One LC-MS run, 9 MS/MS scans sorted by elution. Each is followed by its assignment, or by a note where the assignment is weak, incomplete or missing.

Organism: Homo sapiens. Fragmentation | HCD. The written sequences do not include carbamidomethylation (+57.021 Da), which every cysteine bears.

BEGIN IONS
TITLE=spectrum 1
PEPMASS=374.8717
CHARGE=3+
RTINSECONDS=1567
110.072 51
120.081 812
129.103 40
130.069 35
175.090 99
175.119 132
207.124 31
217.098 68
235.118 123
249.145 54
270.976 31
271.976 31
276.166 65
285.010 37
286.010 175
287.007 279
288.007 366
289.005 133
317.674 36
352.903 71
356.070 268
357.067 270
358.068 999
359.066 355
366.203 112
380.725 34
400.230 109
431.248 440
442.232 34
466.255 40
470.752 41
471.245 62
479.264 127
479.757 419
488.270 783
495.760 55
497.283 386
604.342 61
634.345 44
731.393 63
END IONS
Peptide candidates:
1. FNTRTQVTR	99%
PTMs: none
Molecular formula: C47H79N17O15
Calculated mass: 1121.5942 Da
Precursor mass error: -0.8 ppm
Intensity explained: 39%
Peaks accounted for:
mz,ion
120.081,Imm-F
175.119,y1
276.166,y2
380.725,y6(2+)
431.248,y7(2+)
479.264,y8-H2O(2+)
479.757,y8-NH3(2+)
488.270,y8(2+)
604.342,y5

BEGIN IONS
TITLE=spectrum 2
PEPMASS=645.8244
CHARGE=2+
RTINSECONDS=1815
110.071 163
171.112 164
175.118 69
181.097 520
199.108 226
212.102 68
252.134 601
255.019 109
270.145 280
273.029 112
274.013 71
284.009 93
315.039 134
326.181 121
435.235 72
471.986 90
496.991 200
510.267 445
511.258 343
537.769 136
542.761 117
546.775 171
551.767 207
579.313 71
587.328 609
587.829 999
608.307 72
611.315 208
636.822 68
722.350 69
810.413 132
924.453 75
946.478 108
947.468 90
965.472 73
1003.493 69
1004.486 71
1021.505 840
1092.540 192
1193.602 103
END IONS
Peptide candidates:
1. PTAPNAQTPSHLG	99%
PTMs: none
Molecular formula: C55H87N17O19
Calculated mass: 1289.6364 Da
Precursor mass error: -1.7 ppm
Intensity explained: 68%
Peaks accounted for:
mz,ion
110.071,Imm-H
171.112,a2
181.097,b2-H2O
199.108,b2
212.102,int. PN
252.134,b3-H2O
270.145,b3
326.181,y3
435.235,int. PSHL
510.267,y5
511.258,y10(2+)
537.769,y11-H2O(2+)
542.761,b11-H2O(2+)
546.775,y11(2+)
551.767,b11(2+)
608.307,b12(2+)
611.315,y6
636.822,prec-H2O(2+)
722.350,y7-NH3
810.413,y8
924.453,y9
947.468,b10-H2O
965.472,b10
1003.493,y10-H2O
1004.486,y10-NH3
1021.505,y10
1092.540,y11
1193.602,y12

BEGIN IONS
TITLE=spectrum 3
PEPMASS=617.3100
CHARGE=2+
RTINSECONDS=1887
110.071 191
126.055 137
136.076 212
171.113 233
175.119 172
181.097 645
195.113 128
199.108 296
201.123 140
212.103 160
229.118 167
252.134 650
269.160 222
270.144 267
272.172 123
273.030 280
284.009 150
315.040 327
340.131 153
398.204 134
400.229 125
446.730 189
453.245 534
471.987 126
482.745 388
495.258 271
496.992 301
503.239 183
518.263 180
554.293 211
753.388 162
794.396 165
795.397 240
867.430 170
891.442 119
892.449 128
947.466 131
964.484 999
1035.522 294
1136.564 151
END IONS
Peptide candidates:
1. PTAPNAQTPSHL	90%
PTMs: none
Molecular formula: C53H84N16O18
Calculated mass: 1232.6149 Da
Precursor mass error: -7.7 ppm
Intensity explained: 60%
Peaks accounted for:
mz,ion
110.071,Imm-H
171.113,a2
181.097,b2-H2O
199.108,b2
212.103,int. PN
252.134,b3-H2O
269.160,y2
270.144,b3
398.204,int. AQTP
453.245,y4
482.745,y9(2+)
518.263,y10(2+)
554.293,y5
753.388,y7
867.430,y8
964.484,y9
1035.522,y10
1136.564,y11

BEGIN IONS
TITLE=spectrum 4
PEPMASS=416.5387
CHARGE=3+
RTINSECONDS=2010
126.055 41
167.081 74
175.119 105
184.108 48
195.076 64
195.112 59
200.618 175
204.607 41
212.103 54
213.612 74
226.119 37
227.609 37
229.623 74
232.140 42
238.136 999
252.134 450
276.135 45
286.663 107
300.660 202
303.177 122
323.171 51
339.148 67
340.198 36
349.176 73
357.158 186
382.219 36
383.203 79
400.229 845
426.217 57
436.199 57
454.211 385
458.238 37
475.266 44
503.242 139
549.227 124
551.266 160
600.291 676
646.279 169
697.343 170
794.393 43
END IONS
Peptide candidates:
1. (ac)-GPCPPPPPMQK	45%
Peaks accounted for:
mz,ion
252.134,y4(2+)
300.660,y5(2+)

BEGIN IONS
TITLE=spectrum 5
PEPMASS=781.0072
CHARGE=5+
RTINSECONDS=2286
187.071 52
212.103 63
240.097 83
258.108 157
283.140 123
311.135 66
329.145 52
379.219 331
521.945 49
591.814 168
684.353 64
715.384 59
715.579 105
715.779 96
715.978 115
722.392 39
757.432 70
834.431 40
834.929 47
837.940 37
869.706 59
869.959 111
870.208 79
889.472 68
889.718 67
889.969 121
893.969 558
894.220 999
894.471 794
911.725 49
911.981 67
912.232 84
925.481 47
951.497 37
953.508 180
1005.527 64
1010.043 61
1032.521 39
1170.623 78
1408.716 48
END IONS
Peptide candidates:
1. EGAAPGAARPTAPNAQTPSHLGATLPVGQPVGGDPEVRKQ(deam)	90%
PTMs: deamidation on Q40
Molecular formula: C167H270N52O56
Calculated mass: 3899.9878 Da
Precursor mass error: +3.0 ppm
Intensity explained: 33%
Peaks accounted for:
mz,ion
187.071,b2
240.097,b3-H2O
258.108,b3
283.140,int. APN
311.135,b4-H2O
329.145,b4
379.219,y6(2+)
521.945,y15(3+)
591.814,y11(2+)
684.353,y13(2+)
757.432,y6
889.472,y17(2+)
889.969,y17(2+) M+1
953.508,y19(2+)
1010.043,y20(2+)
1032.521,b12-H2O
1170.623,y23(2+)
1408.716,b30(2+)

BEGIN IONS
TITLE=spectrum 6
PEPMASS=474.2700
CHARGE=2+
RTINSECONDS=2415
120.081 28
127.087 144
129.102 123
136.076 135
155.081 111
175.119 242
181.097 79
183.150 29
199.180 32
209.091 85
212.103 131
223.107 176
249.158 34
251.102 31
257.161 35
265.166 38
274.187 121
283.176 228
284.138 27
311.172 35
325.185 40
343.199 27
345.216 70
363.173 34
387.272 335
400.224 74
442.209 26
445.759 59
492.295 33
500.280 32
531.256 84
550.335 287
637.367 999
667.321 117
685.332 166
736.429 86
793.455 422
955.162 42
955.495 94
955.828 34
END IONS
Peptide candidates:
1. GPGVSYLVR	99%
PTMs: none
Molecular formula: C43H70N12O12
Calculated mass: 946.5236 Da
Precursor mass error: +1.9 ppm
Intensity explained: 73%
Peaks accounted for:
mz,ion
127.087,a2
136.076,Imm-Y
155.081,b2
175.119,y1
212.103,b3
223.107,int. SY-CO
251.102,int. SY
257.161,y2-NH3
274.187,y2
283.176,a4
311.172,b4
387.272,y3
445.759,y8(2+)
550.335,y4
637.367,y5
736.429,y6
793.455,y7

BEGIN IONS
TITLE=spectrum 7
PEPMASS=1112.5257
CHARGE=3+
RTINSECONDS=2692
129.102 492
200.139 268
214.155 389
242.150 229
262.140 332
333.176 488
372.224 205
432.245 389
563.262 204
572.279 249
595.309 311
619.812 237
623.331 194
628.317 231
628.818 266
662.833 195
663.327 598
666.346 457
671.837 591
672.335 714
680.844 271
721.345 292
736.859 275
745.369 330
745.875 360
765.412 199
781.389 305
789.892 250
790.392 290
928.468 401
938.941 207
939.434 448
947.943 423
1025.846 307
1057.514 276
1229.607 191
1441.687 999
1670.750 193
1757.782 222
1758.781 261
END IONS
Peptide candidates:
1. QIIANHHMQSISFASGGDPDTAEYVAYVAKD	90%
PTMs: none
Molecular formula: C146H219N39O49S
Calculated mass: 3334.5565 Da
Precursor mass error: -0.4 ppm
Intensity explained: 80%
Peaks accounted for:
mz,ion
200.139,int. AK
214.155,a2
242.150,b2
262.140,y2
333.176,y3
432.245,y4
572.279,b10-NH3(2+)
595.309,y5
628.317,b11-H2O(2+)
628.818,b11-NH3(2+)
666.346,y6
671.837,b12-H2O(2+)
672.335,b12-NH3(2+)
680.844,b12(2+)
721.345,y13(2+)
745.369,b13-H2O(2+)
745.875,b13-H2O(2+) M+1
765.412,y7
781.389,b14-NH3(2+)
789.892,b14(2+)
790.392,b14(2+) M+1
928.468,y8
938.941,b18-H2O(2+)
939.434,b18-NH3(2+)
947.943,b18(2+)
1057.514,y9
1229.607,y11
1441.687,y13
1670.750,y16
1757.782,y17
1758.781,y17 M+1

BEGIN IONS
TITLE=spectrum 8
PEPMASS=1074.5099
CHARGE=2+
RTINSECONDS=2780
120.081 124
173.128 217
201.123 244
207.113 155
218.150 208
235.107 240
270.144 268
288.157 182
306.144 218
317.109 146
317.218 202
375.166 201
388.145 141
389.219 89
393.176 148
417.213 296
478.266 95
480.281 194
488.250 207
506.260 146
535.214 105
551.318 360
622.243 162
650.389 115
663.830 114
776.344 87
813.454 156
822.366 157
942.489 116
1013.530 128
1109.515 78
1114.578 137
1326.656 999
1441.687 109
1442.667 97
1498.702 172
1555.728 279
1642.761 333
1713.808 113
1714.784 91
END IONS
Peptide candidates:
1. SISFASGGDPDTAEYVAYVAK	99%
PTMs: none
Molecular formula: C96H142N22O34
Calculated mass: 2147.0059 Da
Precursor mass error: -0.3 ppm
Intensity explained: 86%
Peaks accounted for:
mz,ion
120.081,Imm-F
173.128,a2
201.123,b2
207.113,int. SF-CO
218.150,y2
235.107,int. SF
270.144,b3-H2O
288.157,b3
306.144,int. SFA
317.109,int. SGGD
317.218,y3
393.176,int. SFAS
417.213,b4-H2O
478.266,a5
480.281,y4
488.250,b5-H2O
506.260,b5
551.318,y5
650.389,y6
663.830,y12(2+)
813.454,y7
822.366,b9
942.489,y8
1013.530,y9
1114.578,y10
1326.656,y12
1441.687,y13
1498.702,y14
1555.728,y15
1642.761,y16
1713.808,y17

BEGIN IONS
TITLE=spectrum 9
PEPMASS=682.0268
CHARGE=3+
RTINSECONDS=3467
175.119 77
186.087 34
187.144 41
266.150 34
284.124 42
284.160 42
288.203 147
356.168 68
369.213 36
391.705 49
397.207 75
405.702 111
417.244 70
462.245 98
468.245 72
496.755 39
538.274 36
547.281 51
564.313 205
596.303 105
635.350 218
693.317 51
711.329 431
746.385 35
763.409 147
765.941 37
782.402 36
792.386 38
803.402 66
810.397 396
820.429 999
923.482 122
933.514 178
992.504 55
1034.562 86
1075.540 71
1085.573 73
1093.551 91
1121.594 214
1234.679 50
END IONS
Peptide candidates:
1. PEGLAQDVISTIGQAFELR	99%
PTMs: none
Molecular formula: C90H146N24O30
Calculated mass: 2043.0637 Da
Precursor mass error: -2.5 ppm
Intensity explained: 86%
Peaks accounted for:
mz,ion
175.119,y1
186.087,int. GQ
284.124,b3
288.203,y2
369.213,a4
397.207,b4
417.244,y3
468.245,b5
547.281,y4-NH3
564.313,y4
596.303,b6
635.350,y5
693.317,b7-H2O
711.329,b7
746.385,y6-NH3
763.409,y6
782.402,a8
792.386,b8-H2O
803.402,y7-NH3
810.397,b8
820.429,y7
923.482,b9
933.514,y8
992.504,b10-H2O
1034.562,y9
1093.551,b11-H2O
1121.594,y10
1234.679,y11